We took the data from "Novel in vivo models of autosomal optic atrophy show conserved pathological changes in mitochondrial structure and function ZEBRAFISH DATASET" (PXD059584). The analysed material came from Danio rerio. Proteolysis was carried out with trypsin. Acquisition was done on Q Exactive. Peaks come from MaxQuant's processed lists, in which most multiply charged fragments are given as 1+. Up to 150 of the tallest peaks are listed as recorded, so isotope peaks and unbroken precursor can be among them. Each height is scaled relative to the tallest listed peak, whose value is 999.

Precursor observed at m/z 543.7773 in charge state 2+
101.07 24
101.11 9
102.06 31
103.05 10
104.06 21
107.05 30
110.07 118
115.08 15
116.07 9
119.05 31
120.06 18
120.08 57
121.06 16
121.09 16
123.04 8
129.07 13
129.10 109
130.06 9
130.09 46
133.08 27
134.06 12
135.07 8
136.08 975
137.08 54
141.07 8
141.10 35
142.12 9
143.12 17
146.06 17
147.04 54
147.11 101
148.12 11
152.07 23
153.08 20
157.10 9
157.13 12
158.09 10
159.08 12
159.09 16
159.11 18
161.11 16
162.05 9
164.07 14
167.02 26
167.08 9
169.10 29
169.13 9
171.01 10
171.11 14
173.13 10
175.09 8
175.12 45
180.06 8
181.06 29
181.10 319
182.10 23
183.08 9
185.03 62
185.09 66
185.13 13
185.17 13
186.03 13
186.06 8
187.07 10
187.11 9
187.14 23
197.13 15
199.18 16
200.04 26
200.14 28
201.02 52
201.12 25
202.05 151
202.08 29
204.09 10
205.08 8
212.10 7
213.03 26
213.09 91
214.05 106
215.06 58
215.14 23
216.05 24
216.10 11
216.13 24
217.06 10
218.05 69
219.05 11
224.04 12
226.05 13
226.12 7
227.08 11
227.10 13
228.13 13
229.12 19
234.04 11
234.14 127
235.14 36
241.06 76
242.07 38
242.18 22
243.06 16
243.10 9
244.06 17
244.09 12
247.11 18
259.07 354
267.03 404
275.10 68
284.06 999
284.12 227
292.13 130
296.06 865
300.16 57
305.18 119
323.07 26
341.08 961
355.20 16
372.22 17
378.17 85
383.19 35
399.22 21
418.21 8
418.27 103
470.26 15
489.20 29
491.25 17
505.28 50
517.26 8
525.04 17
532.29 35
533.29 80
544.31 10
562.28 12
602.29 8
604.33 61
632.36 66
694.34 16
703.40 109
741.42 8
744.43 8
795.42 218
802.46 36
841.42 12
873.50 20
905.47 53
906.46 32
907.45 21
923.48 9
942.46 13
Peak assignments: 147.11: y1 | 234.14: y2 | 305.18: y3 | 418.27: y4 | 533.29: y5 | 632.36: y6 | 795.42: y7 | 923.48: y8 | 292.13: b2 | 129.10: y1-H2O | 130.09: y1-NH3 | 216.13: y2-H2O | 201.12: y4-NH3²⁺ | 905.47: y8-H2O | 906.46: y8-NH3 | 275.10: b2-NH3 | 300.16: int. DLA | 378.17: int. YVD | 399.22: int. VDLA | 491.25: int. YVDL | 101.07: immonium Q | 101.11: immonium K | 136.08: immonium Y | 137.08: immonium Y isotope | 148.12: y1 isotope
Peptide candidates:
  YQYVDLASK (0.99)
Formula: C50H75N11O16; Share of listed intensity explained: 27%; Backbone bonds with an ion: 8 of 8; Source protein: Nebulin isoform X1 (neb, A0AC58GGB3); Position in protein: 4921-4929; Protein's organism: Danio rerio